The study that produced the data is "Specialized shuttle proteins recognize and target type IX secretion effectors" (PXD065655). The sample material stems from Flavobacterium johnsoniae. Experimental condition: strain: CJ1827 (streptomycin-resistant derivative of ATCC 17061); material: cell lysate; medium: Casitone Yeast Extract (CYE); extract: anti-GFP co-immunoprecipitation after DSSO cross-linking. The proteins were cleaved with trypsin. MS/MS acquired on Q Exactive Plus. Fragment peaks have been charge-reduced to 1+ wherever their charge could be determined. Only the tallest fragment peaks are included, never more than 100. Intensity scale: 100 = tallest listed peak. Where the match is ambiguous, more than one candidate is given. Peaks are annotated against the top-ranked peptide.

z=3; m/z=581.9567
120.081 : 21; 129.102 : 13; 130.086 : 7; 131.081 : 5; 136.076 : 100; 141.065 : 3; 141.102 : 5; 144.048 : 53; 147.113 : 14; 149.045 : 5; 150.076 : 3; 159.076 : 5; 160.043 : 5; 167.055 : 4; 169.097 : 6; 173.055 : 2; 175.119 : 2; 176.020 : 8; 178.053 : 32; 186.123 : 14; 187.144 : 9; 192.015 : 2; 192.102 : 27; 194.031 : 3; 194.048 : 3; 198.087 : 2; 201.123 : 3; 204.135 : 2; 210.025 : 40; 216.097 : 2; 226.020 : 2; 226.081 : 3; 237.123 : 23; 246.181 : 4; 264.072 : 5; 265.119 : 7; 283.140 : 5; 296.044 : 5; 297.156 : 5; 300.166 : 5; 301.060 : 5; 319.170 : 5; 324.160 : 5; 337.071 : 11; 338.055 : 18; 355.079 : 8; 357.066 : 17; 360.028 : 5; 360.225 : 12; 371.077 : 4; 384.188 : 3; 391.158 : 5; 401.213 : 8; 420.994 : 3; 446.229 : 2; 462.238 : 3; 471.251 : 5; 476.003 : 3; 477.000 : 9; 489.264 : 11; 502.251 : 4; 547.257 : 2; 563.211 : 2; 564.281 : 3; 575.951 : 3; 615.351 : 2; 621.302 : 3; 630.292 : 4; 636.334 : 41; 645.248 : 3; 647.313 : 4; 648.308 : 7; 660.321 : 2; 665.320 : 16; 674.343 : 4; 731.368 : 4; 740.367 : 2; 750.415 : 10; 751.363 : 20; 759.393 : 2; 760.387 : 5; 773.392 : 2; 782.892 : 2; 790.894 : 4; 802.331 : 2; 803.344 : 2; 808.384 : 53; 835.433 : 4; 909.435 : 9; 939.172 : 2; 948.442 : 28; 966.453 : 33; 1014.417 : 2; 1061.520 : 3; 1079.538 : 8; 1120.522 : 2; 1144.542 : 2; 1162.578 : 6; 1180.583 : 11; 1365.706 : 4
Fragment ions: 147.113 y1, 246.181 y2, 360.225 y3, 489.264 y4, 636.334 y5, 751.363 y6, 808.384 y7, 909.435 y8, 966.453 y9, 1079.538 y10, 1180.583 y11, 1365.706 y12, 740.367 y13^2, 790.894 y14^2, 265.119 b2, 564.281 b4, 665.320 b5, 835.433 b7, 129.102 y1-H2O, 130.086 y1-NH3, 471.251 y4-H2O, 948.442 y9-H2O, 1061.520 y10-H2O, 1162.578 y11-H2O, 674.343 y12-H2O^2, 731.368 y13-H2O^2, 547.257 b4-NH3, 647.313 b5-H2O, 648.308 b5-NH3, 324.160 b5-H2O^2, 760.387 b6-H2O, 237.123 a2, 575.951 p-H2O^3, 131.081 internal GT-CO, 141.065 internal GT-H2O, 159.076 internal GT, 173.055 internal GD, 198.087 internal TN-H2O, 216.097 internal TN, 300.166 internal NK[+57.0215], 391.158 internal FEN, 401.213 internal TNK[+57.0215], 120.081 imm(F), 136.076 imm(Y)
Top candidate: YTNK[+57.0215]TLGTGDFENVK, probability 85%
Elemental formula: C76H118N20O27; Error: +0.4 ppm; Share of listed intensity explained: 58%; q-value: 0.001; Protein match: T9SS sorting signal type C domain-containing protein (SAMN05444388_1341, A0A1M5WDX0); Protein positions: 372-386; Neutral mass: 1742.848 Da; Residues whose order the peaks leave open: none